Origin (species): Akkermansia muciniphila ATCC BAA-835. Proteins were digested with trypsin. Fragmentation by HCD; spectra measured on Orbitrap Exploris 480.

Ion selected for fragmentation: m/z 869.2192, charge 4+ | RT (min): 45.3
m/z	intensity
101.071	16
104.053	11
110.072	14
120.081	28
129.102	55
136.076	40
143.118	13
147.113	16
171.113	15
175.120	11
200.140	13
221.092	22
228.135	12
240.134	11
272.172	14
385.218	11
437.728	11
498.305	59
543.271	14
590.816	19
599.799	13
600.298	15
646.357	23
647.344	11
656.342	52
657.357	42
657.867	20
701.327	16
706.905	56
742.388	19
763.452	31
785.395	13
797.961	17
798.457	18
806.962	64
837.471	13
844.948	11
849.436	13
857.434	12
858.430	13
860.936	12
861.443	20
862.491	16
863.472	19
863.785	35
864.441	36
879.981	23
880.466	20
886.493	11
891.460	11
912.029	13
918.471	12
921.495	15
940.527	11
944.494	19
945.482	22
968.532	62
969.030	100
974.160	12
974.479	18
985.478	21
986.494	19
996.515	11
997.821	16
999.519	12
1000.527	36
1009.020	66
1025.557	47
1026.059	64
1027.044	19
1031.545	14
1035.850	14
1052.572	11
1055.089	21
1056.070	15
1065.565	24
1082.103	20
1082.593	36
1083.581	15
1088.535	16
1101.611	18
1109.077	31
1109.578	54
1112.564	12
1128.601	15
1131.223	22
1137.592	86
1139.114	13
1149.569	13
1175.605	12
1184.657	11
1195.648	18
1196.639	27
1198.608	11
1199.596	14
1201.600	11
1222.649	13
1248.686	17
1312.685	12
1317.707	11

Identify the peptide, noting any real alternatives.
#1 RLDIPM(ox)DQVNLLNPDFLSKFTSETGKILPR [0.99]

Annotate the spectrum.
101.071,Q immonium
104.053,M immonium
120.081,F immonium
175.120,y1
272.172,y2
385.218,b3
498.305,b4
599.799,b10++
600.298,b10++ isotope
647.344,b11-H2O++
656.342,b11++
742.388,b6
857.434,b7
858.430,b7 isotope
862.491,y15++
968.532,y17++
969.030,y17++ isotope
985.478,b8
1025.557,y18++
1026.059,y18++ isotope
1082.103,y19++
1101.611,y10
1195.648,y21++
1198.608,b10
1248.686,y11